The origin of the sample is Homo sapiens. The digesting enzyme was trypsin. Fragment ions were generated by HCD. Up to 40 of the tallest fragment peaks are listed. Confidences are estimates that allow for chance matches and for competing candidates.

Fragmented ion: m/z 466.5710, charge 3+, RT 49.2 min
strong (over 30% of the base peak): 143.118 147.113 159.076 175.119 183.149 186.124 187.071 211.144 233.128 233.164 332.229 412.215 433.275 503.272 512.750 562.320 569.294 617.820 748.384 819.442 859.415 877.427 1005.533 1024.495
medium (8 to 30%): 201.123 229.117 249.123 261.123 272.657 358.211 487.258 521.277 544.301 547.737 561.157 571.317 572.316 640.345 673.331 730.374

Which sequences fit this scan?
YPLFEGQ[Deamidated]ETGKK, high, 99%

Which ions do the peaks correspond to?
  147.113 y1
  159.076 internal-TG
  183.149 internal-PL-CO
  186.124 internal-GK
  187.071 internal-EG
  211.144 internal-PL
  233.128 a2
  261.123 b2
  272.657 y5-H2O++
  332.229 y3
  358.211 internal-PLF
  412.215 y11+++
  433.275 y4
  487.258 internal-PLFE
  512.750 y9++
  521.277 b4
  562.320 y5
  569.294 y10++
  617.820 y11++
  730.374 y7-H2O
  748.384 y7
  859.415 y8-H2O
  877.427 y8
  1024.495 y9